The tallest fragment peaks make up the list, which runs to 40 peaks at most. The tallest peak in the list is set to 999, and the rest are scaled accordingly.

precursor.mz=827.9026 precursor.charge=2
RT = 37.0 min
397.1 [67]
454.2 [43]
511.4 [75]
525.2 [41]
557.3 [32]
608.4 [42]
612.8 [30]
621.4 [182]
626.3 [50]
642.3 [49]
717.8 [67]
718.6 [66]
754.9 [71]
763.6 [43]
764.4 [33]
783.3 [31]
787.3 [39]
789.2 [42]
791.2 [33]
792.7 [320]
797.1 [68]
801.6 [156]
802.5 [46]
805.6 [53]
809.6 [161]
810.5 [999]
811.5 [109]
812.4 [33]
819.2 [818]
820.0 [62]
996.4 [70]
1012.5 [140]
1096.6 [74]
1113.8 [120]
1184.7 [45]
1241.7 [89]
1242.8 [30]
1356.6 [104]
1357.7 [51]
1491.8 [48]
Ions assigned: y4 511.4 | y5 642.3 | y9 1012.5 | y10 1113.8 | y10^2 557.3 | y11 1184.7 | y12 1241.7 | y12^2 621.4 | y13 1356.6 | y10-NH3 1096.6 | b4-NH3 454.2 | b5-NH3 525.2 | b6-NH3 626.3 | b10-NH3 996.4 | b14-NH3 1491.8 | b8-H2O or y7-NH3 810.5 | precursor-H2O^2 819.2 | y12 iso1 1242.8 | y13 iso1 1357.7
Match: [Carbamidomethyl]-QIDGATGQNAMNHIK, low, 40%; or QID[Carbamidomethyl]GATGQNAMNHIK, very low, 30%; or other, very low, 30%

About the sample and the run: This one is from Staphylococcus aureus subsp. aureus str. Newman. Conditions of this sample: strain: Newman; material: cells; medium: chemically defined medium without methionine; treatment: methionine addition after methionine deprivation; dose: 10 mM methionine; time: 60 min after methionine addition; method: Orbitrap Elite, label-free. The digesting enzyme was trypsin. The spectra were recorded with CID fragmentation. Fragment tolerance: 0.5 m/z.